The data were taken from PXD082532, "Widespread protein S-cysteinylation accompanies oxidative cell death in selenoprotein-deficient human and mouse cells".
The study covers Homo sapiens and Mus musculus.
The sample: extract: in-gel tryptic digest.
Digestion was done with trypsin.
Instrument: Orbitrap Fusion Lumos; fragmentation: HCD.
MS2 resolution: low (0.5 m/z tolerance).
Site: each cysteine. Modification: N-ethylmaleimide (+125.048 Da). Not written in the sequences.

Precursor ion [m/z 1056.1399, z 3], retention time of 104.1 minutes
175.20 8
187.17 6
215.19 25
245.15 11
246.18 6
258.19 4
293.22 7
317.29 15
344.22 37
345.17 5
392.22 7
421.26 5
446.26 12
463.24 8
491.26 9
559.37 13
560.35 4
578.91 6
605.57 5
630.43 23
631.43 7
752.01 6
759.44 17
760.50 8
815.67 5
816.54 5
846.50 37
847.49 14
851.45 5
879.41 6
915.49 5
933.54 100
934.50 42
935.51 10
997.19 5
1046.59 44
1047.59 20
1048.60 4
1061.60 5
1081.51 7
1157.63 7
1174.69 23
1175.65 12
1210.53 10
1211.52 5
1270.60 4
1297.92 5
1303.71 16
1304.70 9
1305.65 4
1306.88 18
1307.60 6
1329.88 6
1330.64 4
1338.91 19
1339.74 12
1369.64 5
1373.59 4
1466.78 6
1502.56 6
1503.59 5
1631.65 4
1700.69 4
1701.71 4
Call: VDEFPLCGHM(ox)VSDEYEQLSSEALEAAR
Estimated confidence: firm
Next best: none in contention
Elemental formula: C135H204N34O50S2 | Precursor error: +2.3 ppm | Matched intensity: 72% | Cleavages seen: 17 of 26 | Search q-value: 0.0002 | Observed mass: 3165.398 Da
Fragment assignments:
ion	m/z
y1	175.20
y3	317.29
y4	446.26
y5	559.37
y6	630.43
y7	759.44
y8	846.50
y9	933.54
y10	1046.59
y11	1174.69
y12	1303.71
y13	1466.78
y23++	1338.91
b2	215.19
b3	344.22
b4	491.26
b10	1270.60
b11	1369.64
b14	1700.69
b16++	997.19
y9-H2O	915.49
y11-NH3	1157.63
a2	187.17
a4	463.24
y6 13C	631.43
y7 13C	760.50
y8 13C	847.49
y9 13C	934.50
y10 13C	1047.59
y11 13C	1175.65
b14 13C	1701.71